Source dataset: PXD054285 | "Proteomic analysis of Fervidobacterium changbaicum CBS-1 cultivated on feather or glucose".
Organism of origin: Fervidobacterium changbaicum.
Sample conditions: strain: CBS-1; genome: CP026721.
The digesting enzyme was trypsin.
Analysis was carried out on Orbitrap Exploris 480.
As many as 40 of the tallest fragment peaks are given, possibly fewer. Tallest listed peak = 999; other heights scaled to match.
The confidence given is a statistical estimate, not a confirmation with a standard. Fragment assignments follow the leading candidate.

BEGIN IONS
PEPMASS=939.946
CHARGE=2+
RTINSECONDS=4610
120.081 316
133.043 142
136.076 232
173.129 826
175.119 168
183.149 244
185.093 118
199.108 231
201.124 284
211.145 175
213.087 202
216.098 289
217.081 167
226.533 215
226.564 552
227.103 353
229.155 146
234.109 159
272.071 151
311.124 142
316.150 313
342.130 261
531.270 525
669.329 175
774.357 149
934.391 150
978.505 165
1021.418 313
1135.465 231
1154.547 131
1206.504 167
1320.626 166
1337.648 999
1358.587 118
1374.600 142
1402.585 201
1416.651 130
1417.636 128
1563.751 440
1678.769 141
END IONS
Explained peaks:
y2 +QS: 234.109
y9: 978.505
y12 +PFD: 1337.648
y12++: 669.329
y14 +PE: 1563.751
y15 +D: 1678.769
b2 +TV: 201.124
b3 +D: 316.150
b10: 1154.547
y2-H2O: 216.098
y2-NH3: 217.081
y12-NH3: 1320.626
a2: 173.129
int(DP-CO): 185.093
int(PE-CO): 199.108
int(DP): 213.087
int(PE): 227.103
int(DPE): 342.130
imm F: 120.081
First choice: TVDPEPFDRPFGLSSQS (0.90)
Elemental formula: C83H123N21O29
Intensity explained: 56%
Cleavages seen: 6 of 16
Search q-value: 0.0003
Neutral mass: 1877.877 Da